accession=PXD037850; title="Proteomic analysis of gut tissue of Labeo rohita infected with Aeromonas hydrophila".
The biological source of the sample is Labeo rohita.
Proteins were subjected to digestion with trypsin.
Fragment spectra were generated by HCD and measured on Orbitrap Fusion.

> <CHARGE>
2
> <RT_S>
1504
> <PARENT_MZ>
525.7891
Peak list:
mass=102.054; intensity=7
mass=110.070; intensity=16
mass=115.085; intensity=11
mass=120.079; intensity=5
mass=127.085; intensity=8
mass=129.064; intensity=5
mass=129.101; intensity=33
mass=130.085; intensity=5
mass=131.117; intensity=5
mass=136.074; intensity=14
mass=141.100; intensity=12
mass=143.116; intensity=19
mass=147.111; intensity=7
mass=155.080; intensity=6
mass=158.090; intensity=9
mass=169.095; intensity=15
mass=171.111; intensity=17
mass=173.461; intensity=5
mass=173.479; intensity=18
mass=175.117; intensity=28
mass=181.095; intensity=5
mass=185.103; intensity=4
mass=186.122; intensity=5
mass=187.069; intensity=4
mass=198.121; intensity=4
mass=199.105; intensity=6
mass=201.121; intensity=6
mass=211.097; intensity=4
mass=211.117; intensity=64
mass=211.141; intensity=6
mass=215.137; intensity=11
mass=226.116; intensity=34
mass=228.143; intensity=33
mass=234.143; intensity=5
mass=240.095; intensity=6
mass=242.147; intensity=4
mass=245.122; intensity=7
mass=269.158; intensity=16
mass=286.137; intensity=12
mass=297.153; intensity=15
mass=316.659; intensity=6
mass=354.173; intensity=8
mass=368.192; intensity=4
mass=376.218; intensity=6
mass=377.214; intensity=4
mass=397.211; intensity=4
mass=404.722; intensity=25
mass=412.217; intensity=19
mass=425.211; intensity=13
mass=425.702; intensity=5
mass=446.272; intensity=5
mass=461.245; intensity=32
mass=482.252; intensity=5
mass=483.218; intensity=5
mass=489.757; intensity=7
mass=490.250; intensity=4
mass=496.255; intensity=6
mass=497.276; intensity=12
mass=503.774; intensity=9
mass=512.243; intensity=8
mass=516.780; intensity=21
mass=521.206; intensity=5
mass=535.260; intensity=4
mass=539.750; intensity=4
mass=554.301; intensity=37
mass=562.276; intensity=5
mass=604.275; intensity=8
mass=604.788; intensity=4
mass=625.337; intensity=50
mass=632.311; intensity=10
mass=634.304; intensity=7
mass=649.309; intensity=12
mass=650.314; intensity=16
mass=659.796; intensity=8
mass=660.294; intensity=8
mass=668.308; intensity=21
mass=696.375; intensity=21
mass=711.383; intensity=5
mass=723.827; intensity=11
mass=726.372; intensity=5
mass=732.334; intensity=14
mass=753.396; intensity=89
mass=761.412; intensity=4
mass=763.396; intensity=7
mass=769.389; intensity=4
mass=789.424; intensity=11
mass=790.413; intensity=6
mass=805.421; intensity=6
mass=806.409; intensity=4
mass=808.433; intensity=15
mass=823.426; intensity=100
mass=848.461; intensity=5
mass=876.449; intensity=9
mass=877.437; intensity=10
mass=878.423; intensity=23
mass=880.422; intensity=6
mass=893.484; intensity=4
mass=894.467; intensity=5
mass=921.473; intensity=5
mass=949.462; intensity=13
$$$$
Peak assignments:
136.07  Imm-Y
158.09  y1-NH3
175.12  y1
211.12  b2-NH3
228.14  b2
245.12  y2-NH3
412.22  y7^2
425.21  y3
512.24  y4
516.78  precursor-H2O^2
726.37  y6
789.42  b7
805.42  y7-H2O
806.41  y7-NH3
823.43  y7
848.46  a8
876.45  b8
Putative peptide: ARPTISYSR
Match confidence: 99%
Mods: none | Molecular formula: C45H75N15O14 | Monoisotopic mass: 1049.5618 Da | Precursor mass error: +1.8 ppm | Bonds covered: 6 of 8 | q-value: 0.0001 | From protein: Cadherin-17-like protein (ROHU_005002, A0A498NEK9) | Taxon: Labeo rohita | Order taken from the database: A1-R2, T4-I5